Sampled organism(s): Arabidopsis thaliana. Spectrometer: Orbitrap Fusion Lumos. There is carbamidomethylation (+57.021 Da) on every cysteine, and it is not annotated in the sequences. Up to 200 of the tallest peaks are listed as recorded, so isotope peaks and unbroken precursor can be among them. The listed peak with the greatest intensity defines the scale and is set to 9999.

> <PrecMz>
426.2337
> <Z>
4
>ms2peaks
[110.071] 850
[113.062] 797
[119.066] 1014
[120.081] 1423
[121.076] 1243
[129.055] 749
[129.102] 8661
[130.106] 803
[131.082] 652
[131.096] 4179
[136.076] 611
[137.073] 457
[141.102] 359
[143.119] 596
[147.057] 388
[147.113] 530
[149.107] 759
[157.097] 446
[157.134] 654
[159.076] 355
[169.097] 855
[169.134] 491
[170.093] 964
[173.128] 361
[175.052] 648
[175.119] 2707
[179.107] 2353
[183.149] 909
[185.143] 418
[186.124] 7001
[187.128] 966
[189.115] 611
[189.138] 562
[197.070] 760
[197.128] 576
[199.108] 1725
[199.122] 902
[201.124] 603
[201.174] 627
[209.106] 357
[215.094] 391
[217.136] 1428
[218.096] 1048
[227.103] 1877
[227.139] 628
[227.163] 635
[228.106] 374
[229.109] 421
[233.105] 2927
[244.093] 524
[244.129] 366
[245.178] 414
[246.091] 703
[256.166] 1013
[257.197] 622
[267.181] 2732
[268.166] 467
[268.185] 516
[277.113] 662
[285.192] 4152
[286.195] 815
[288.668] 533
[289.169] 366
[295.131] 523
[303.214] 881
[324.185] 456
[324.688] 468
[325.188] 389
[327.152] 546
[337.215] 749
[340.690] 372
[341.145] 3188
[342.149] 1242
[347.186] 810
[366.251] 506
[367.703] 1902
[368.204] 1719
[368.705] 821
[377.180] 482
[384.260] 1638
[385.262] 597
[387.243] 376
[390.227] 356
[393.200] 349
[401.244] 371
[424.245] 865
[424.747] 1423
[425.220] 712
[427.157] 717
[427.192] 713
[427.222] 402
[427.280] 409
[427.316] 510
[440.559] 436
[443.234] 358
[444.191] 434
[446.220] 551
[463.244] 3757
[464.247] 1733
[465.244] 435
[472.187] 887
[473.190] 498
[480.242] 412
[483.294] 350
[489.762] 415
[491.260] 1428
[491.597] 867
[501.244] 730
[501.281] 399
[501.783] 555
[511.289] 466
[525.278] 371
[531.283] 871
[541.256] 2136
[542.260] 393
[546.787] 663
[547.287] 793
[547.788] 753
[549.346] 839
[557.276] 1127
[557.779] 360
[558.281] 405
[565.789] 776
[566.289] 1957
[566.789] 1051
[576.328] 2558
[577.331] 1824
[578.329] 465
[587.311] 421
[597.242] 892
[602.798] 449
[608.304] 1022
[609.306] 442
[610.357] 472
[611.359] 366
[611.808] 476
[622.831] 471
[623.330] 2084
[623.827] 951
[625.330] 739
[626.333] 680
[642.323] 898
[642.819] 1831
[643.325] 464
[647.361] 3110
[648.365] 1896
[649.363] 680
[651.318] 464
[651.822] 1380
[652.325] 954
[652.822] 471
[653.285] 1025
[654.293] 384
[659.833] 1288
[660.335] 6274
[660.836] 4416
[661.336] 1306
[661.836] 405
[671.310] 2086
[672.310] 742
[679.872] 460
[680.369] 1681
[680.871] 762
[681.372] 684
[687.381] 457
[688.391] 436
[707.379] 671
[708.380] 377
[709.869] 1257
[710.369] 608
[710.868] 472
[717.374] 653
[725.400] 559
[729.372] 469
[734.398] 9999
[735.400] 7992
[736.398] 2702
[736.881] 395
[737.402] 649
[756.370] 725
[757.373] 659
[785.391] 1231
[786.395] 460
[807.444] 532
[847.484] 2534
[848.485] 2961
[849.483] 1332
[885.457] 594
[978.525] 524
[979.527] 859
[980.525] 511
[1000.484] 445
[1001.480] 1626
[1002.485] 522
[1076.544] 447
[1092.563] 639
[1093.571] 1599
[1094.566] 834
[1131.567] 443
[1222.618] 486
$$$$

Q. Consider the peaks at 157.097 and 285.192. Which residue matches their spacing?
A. Taking the difference yields 128.095, in agreement with lysine (K), residue mass 128.095.

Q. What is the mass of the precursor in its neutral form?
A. Neutral mass = 4 × (m/z − 1.00728) = 1700.906 Da.

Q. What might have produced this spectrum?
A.
  VGKVPENMLSAICKR (prob. 0.99)

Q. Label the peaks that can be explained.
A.
129.102  a2
130.106  a2 13C
157.097  b2
175.119  y1
257.197  a3
267.181  b3-H2O
268.166  b3-NH3
268.185  b3-H2O 13C
285.192  b3
286.195  b3 13C
288.668  y4 2+
289.169  y4 2+ 13C
303.214  y2
324.185  y5 2+
341.145  internal PEN
342.149  internal PEN 13C
366.251  b4-H2O
367.703  y6 2+
368.204  y6 2+ 13C
368.705  y6 2+ 13C2
384.260  b4
385.262  b4 13C
424.245  y7 2+
446.220  y3-NH3
463.244  y3
464.247  y3 13C
465.244  y3 13C2
472.187  internal PENM
473.190  internal PENM 13C
489.762  y8 2+
546.787  y9 2+
547.287  y9 2+ 13C
547.788  y9 2+ 13C2
576.328  y4
577.331  y4 13C
578.329  y4 13C2
602.798  y10-NH3 2+
610.357  b6
611.359  b6 13C
647.361  y5
648.365  y5 13C
649.363  y5 13C2
651.318  y11-NH3 2+
659.833  y11 2+
672.310  internal PENMLS
707.379  b7-NH3
708.380  b7-NH3 13C
717.374  y6-NH3
734.398  y6
735.400  y6 13C
736.398  y6 13C2
737.402  y6 13C3
847.484  y7
978.525  y8
1092.563  y9

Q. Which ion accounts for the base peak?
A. Ion: y6. m/z: 734.398. Corresponds to the last 6 residues (SAICKR), charge 1+.